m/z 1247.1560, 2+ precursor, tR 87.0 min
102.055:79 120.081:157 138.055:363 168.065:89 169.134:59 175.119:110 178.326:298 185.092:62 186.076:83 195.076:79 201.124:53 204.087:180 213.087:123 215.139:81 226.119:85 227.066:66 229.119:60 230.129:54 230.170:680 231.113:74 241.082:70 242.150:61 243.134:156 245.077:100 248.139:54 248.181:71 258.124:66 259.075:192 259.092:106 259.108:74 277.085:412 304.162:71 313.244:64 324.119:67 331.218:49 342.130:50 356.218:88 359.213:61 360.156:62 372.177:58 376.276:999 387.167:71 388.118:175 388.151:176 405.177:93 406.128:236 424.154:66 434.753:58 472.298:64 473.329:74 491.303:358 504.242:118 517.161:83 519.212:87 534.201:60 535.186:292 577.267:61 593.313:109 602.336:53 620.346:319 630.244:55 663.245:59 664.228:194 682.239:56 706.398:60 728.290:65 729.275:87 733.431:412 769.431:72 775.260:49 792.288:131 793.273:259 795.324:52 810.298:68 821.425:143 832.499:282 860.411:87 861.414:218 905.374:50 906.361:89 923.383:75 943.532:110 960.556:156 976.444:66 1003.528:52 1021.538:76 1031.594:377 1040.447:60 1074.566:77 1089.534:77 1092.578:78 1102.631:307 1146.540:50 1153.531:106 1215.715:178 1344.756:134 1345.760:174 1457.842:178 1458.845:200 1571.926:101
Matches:
#1 QFEM[Oxidation]EELILELAAQVLEDK[TMT6plex] [99%]
Calculated mass: 2492.2923 Da; Precursor mass error: +2.1 ppm; Share of listed intensity explained: 66%; Backbone bonds with an ion: 14 of 18; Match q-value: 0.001; Taxon: Mus musculus; Order taken from the database: Q1-E3, M4-E6
Identified fragments:
E immonium 102.06
F immonium 120.08
int(EL-CO) 215.14
int(ED-H2O) 227.07
cleaved tag 230.17
int(EE-H2O) 241.08
int(EL) 243.13
int(ED) 245.08
a2 248.14
b2-H2O 258.12
int(EM[Oxidation]-H2O) 259.08
int(EE) 259.09
b2-NH3 259.11
int(EM[Oxidation]) 277.09
int(ELI) 356.22
int(EEL) 372.18
y1 376.28
b3-H2O 387.17
int(EM[Oxidation]E-H2O) 388.12
b3-NH3 388.15
b3 405.18
int(EM[Oxidation]E) 406.13
int(FEM[Oxidation]) 424.15
y2 491.30
int(M[Oxidation]EEL) 519.21
b4-H2O 534.20
b4-NH3 535.19
y3-H2O 602.34
y3 620.35
b5-H2O 663.25
b5-NH3 664.23
y4 733.43
b6-H2O 792.29
b6-NH3 793.27
b6 810.30
y5 832.50
b7-H2O 905.37
b7-NH3 906.36
b7 923.38
y6-NH3 943.53
y6 960.56
y7 1031.59
y8 1102.63
y9 1215.72
y10 1344.76
y10 M+1 1345.76
y11 1457.84
y11 M+1 1458.85

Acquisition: The origin of the sample is Mus musculus. Experimental condition: strain: C57BL/6J; material: quadriceps muscle; extract: TiO2 phosphopeptide enrichment (acetyl-lysine flow-through); sex: male; mixed groups: young, aged, aged + Corylin, pooled reference. Digestion protease: trypsin. What were the spectra measured on? Orbitrap Fusion Lumos.